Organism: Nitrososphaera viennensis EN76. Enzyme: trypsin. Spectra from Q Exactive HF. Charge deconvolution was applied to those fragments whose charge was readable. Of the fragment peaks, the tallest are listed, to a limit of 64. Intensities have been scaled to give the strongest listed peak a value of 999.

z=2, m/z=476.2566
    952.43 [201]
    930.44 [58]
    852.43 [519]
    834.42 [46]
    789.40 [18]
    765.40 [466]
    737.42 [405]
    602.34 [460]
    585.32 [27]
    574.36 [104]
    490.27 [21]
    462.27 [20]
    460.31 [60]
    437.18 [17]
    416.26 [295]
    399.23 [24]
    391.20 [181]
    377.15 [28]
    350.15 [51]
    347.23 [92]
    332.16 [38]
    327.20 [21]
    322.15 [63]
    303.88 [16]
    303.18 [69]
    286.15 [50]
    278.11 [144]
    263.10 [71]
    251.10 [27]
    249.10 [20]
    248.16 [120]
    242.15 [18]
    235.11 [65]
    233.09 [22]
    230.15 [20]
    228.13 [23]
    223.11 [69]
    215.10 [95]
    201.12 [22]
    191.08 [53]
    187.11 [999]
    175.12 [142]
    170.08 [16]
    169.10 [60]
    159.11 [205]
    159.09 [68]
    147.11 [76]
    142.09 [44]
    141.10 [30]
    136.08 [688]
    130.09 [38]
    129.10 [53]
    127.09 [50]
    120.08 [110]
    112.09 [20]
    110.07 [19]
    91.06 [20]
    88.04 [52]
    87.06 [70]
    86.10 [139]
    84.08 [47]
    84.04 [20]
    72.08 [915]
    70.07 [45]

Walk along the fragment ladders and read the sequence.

Precursor (2+) at m/z 476.2566: neutral mass 950.499 Da.

The y-ion series, read from the C-terminus, with a start of 19.018 (water plus a proton):
y1 175.12: +156.10 = R
y2 303.18: +128.06 = Q
y3 416.26: +113.08 = L/I
y4 602.34: +186.08 = W
y5 765.40: +163.06 = Y
y6 852.43: +87.03 = S
From the final y ion to the full peptide (MH+): 99.08 = V

The peptide matched here is VSYWLQR; its mass is calculated as 950.497 Da. The masses do not tell L from I, so that choice is not read from the ladders.

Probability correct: 99%
Fragment assignments:
* 175.12 = y1
* 303.18 = y2
* 416.26 = y3
* 602.34 = y4
* 765.40 = y5
* 852.43 = y6
* 187.11 = b2
* 286.15 = y2-NH3
* 399.23 = y3-NH3
* 585.32 = y4-NH3
* 834.42 = y6-H2O
* 169.10 = b2-H2O
* 332.16 = b3-H2O
* 159.11 = a2
* 223.11 = int SY-CO
* 233.09 = int SY-H2O
* 242.15 = int LQ
* 251.10 = int SY
* 322.15 = int YW-CO
* 350.15 = int YW
* 437.18 = int SYW
* 72.08 = Imm-V
* 84.04 = Imm-Q-NH3
* 86.10 = Imm-L/I
* 112.09 = Imm-R-NH3
* 136.08 = Imm-Y
* 159.09 = Imm-W